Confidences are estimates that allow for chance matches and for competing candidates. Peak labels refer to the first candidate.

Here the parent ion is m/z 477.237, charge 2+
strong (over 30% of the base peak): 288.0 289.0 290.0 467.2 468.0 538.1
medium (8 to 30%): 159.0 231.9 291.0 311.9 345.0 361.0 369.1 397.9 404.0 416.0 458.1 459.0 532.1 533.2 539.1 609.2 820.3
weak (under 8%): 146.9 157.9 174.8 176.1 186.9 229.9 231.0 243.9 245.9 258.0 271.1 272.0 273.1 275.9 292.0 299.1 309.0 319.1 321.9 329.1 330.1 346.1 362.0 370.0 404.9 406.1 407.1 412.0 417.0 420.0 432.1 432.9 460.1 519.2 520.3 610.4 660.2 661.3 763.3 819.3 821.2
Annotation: 538.1 (y4), 609.2 (y5), 416.0 (b4), 345.0 (b3), 539.1 (y4 isotope), 311.9 (y2), 417.0 (b4 isotope)
Potential peptides:
#1 TGWAPEHR (confidence 0.98)
Matched intensity: 16%
Taxon: Escherichia coli

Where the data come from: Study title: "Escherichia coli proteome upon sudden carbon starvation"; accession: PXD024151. The sample is from Escherichia coli. Recorded for this sample: material: cells. Proteins were proteolysed with trypsin. Instrument: LTQ Orbitrap Elite; fragmentation: CID. Fragment masses are of low resolution, good to about 0.5 m/z.